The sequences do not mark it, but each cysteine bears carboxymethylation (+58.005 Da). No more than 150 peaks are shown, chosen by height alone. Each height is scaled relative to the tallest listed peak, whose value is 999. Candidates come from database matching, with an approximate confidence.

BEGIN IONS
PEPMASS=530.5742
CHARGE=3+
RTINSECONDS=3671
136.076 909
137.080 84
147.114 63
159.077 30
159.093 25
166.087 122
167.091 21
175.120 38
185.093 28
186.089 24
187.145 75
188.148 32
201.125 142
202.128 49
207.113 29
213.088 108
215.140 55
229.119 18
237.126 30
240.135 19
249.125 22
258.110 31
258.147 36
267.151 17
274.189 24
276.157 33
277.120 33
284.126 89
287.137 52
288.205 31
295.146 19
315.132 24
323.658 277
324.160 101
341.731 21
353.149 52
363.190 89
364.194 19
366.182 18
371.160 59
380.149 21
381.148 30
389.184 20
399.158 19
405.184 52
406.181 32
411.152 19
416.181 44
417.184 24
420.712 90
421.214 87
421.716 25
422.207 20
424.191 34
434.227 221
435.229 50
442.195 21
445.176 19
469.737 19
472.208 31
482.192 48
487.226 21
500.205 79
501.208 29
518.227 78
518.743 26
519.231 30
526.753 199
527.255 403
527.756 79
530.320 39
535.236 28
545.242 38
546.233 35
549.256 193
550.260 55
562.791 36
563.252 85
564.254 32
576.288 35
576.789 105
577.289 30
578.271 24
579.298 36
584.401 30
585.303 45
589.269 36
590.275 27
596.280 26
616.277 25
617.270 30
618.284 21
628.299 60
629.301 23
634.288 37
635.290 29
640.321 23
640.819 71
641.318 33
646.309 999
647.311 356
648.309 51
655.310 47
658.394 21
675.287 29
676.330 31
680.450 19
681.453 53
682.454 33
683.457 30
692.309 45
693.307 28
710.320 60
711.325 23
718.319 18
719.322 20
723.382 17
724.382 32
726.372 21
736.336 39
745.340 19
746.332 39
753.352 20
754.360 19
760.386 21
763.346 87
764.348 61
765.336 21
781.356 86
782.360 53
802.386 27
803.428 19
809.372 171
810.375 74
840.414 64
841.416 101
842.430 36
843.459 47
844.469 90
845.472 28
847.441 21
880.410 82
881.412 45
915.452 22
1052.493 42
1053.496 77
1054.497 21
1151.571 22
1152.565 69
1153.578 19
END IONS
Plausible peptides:
* TGQEFFAYPDASEK, probability 99%
Mods: none
Molecular formula: C72H100N16O25
Calculated mass: 1588.7046 Da
Share of listed intensity explained: 56%
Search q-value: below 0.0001
What each peak is:
646.309,y6
136.076,Imm-Y
647.311,y6 isotope
323.658,y6++
434.227,y4
549.256,y5
809.372,y7
213.088,internal PD
324.160,y6++ isotope
363.190,y3
284.126,internal PDA
763.346,b7-H2O
781.356,b7
563.252,b5
137.080,Imm-Y isotope
880.410,y8
500.205,internal PDASE
810.375,y7 isotope
147.114,y1
764.348,b7-H2O isotope
710.320,b6
628.299,y6-H2O
371.160,internal PDAS
550.260,y5 isotope
782.360,b7 isotope
287.137,b3
648.309,y6 2nd isotope
435.229,y4 isotope
881.412,y8 isotope
692.309,b6-H2O
416.181,b4
545.242,b5-H2O
258.147,y2-H2O
424.191,internal EFF
276.157,y2
277.120,internal EF
406.181,internal EFF-H2O
564.254,b5 isotope
258.110,internal QE
159.077,b2
501.208,internal PDASE isotope
185.093,internal PD-CO
693.307,b6-H2O isotope
315.132,internal GQE
417.184,b4 isotope
186.089,internal GQ
629.301,y6-H2O isotope
711.325,b6 isotope
249.125,internal EF-CO
399.158,b4-NH3
364.194,y3 isotope
295.146,internal FF
366.182,internal FFA
267.151,internal FF-CO

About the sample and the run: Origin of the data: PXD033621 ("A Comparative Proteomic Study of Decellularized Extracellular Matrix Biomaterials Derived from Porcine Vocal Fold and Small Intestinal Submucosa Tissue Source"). The sample under study is from Sus scrofa. The sample: material: vocal fold; treatment: decellularized. Cleavage enzyme: trypsin. Analysis was carried out on Orbitrap Fusion.